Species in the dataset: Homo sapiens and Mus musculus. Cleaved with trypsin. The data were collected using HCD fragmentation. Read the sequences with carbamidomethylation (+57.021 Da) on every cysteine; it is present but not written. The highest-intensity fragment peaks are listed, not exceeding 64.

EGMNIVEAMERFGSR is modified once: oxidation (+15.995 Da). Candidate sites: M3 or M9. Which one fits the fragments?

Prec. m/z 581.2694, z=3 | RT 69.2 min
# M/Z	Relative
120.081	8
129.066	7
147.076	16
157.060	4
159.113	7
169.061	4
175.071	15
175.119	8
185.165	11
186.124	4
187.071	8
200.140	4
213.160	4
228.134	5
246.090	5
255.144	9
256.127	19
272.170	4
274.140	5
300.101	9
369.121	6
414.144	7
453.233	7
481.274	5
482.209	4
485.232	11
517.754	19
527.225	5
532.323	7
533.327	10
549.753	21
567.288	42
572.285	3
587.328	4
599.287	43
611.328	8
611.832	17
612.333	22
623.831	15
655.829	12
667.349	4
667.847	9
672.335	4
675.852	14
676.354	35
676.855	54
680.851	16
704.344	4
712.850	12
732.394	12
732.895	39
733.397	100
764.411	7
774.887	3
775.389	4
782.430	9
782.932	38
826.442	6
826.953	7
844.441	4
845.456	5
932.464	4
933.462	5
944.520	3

A modification at M9 accounts for y9²⁺ at 549.753, y10²⁺ at 599.287 and y12²⁺ at 712.850, whereas one at M3 does not. Site: M9. Peptide: EGMNIVEAM(ox)ERFGSR.

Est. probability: 99%
Assigned peaks: y1 (175.119), y8²⁺ (485.232), y9²⁺ (549.753), y10²⁺ (599.287), y11²⁺ (655.829), y12²⁺ (712.850), b2 (187.071), y8-CH4SO²⁺ (453.233), y9-CH4SO²⁺ (517.754), y10-CH4SO²⁺ (567.288), y11-CH4SO²⁺ (623.831), y12-CH4SO²⁺ (680.851), b2-H2O (169.061), b3-H2O (300.101), b4-H2O (414.144), b5-H2O (527.225), imm. F (120.081)